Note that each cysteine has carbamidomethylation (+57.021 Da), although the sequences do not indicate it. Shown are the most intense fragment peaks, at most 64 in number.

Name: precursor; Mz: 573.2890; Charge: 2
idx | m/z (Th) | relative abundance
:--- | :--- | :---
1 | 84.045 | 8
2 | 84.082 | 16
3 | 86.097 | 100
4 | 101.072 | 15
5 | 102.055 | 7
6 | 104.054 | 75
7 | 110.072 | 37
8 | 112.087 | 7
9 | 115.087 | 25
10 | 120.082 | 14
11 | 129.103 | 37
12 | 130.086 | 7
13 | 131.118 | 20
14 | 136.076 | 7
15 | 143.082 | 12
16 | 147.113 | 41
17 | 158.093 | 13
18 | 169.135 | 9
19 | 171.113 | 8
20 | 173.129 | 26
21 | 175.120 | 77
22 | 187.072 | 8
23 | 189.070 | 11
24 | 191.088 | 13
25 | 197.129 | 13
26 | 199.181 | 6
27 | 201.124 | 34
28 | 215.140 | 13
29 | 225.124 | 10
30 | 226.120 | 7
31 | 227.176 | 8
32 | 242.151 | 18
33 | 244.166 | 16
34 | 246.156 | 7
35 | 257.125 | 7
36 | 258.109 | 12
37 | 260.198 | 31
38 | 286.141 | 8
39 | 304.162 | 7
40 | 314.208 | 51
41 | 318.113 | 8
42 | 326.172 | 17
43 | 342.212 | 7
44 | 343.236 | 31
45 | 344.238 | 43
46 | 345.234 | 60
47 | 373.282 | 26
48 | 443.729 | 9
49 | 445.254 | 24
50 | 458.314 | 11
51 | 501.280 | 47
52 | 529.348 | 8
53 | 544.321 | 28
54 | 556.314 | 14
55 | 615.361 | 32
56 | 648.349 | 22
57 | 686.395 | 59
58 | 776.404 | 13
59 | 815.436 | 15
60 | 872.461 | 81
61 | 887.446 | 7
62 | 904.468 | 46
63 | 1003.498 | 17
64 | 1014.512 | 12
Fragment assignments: 872.46 (y9) | 175.12 (y1) | 104.05 (M immonium) | 686.40 (y7) | 615.36 (y6) | 544.32 (y5) | 115.09 (a2) | 445.25 (y4) | 242.15 (internal AAV) | 1003.50 (y10) | 815.44 (y8) | 101.07 (Q immonium) | 158.09 (y1-17) | 143.08 (b2) | 258.11 (internal GEA) | 84.05 (E-18 immonium) | 318.11 (internal MGE) | 112.09 (R-17 immonium) | 246.16 (y2) | 102.06 (E immonium)
Top candidate: AAMGEAAVQAAR
Match confidence: 99%
Mods: none
Molecular formula: C46H80N16O16S
Bonds covered: 9 of 11
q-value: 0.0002
Species: Streptomyces rimosus
Neutral mass: 1144.563 Da
Order not shown by the fragments: Q9-A10

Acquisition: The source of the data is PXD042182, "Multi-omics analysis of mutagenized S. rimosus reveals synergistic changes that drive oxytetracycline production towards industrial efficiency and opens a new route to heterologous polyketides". Sample species: Streptomyces rimosus subsp. rimosus. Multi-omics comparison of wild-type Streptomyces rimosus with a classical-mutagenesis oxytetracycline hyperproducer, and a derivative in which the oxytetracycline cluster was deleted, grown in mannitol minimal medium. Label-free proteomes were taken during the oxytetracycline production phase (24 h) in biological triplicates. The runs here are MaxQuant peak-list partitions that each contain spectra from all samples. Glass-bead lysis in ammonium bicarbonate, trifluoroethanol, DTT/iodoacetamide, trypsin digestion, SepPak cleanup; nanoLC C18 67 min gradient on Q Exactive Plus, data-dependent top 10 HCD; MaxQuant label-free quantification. The sample: material: cells. The peptides result from digestion with trypsin. Fragment m/z values are singly charged equivalents where a charge could be assigned, and as recorded otherwise.